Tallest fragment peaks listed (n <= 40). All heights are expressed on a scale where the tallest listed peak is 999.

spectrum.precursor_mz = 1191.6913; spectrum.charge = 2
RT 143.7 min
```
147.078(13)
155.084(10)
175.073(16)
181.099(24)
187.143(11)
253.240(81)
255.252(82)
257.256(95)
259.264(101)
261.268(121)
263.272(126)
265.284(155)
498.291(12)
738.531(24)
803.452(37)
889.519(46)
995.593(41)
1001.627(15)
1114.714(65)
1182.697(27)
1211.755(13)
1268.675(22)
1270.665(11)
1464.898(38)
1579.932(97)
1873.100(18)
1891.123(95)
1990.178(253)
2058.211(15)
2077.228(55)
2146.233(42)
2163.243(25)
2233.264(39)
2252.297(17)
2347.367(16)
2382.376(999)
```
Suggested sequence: [TMTpro]-K[TMTpro]YTLPPGVDPTLVSSSL
Chance of being right: 99%
Modified residues: a TMTpro tag on the N-terminus and a TMTpro tag on K1
Formula: C97[13C]14H182N20[15N]4O32
Monoisotopic mass: 2381.3703 Da
Matched intensity: 67%
Bond coverage: 9 of 16
Measured neutral mass: 2381.368 Da
Specificity: one end was not made by the enzyme
Order not fixed by the main ion series: K1-T3, P6-V8, P10-T11, S15-L17
Assignments: PTLVS internal = 498.291, y(8) = 803.452, b(11)^2 = 889.519, b(13)^2 = 995.593, b(3) = 1001.627, b(4) = 1114.714, parent-18^2 = 1182.697, b(5) = 1211.755, y(13) = 1268.675, b(8) = 1464.898, b(9) = 1579.932, b(12)-18 = 1873.100, b(12) = 1891.123, b(13) = 1990.178, b(14) = 2077.228, b(15)-18 = 2146.233, b(16)-18 = 2233.264, parent = 2382.376

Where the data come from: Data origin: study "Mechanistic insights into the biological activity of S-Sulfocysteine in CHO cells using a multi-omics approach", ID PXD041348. Taxonomy: Cricetulus griseus. Conditions of this sample: run type: fraction series; strain: CHO-K1 GS; material: cells; extract: tryptic peptides, high pH reversed-phase fraction; fraction: fraction 4. Cleavage enzyme: trypsin. Instrument of acquisition: timsTOF Pro.